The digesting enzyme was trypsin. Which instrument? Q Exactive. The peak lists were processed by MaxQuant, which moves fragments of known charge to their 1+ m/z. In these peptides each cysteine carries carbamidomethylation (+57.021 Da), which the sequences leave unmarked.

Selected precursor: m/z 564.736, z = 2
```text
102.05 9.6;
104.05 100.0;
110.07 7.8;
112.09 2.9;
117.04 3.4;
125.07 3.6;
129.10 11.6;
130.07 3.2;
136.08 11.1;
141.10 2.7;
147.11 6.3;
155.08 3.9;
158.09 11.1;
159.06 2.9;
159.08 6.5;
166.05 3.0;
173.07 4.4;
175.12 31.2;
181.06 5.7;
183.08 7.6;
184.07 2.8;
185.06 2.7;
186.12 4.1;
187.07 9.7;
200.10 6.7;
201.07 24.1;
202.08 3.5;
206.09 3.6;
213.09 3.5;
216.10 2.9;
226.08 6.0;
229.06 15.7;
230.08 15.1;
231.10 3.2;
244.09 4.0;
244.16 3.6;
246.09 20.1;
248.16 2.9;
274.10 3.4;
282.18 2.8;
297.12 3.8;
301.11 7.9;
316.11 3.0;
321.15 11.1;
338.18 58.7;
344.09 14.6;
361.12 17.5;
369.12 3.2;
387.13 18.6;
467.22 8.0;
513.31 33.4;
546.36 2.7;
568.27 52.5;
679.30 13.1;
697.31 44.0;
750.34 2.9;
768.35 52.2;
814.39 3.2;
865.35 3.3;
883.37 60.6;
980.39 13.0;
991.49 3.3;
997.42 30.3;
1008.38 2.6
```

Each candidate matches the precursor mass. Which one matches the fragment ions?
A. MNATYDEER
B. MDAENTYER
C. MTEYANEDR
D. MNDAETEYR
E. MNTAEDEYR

D

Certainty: almost certain
Assignments: imm(E) (102.05), imm(M) (104.05), imm(R-NH3) (112.09), imm(Y) (136.08), y1-NH3 (158.09), internal DA-CO (159.08), y1 (175.12), internal DA (187.07), internal ND-CO (202.08), internal ET-H2O (213.09), b2-NH3 (229.06), internal ND (230.08), internal ET (231.10), b2 (246.09), internal NDA (301.11), internal DAE (316.11), y2-NH3 (321.15), y2 (338.18), b3-NH3 (344.09), b3 (361.12), y3 (467.22), y4 (568.27), y5-H2O (679.30), y5 (697.31), y6-H2O (750.34), y6 (768.35), y7 (883.37), y8-NH3 (980.39), y8 (997.42)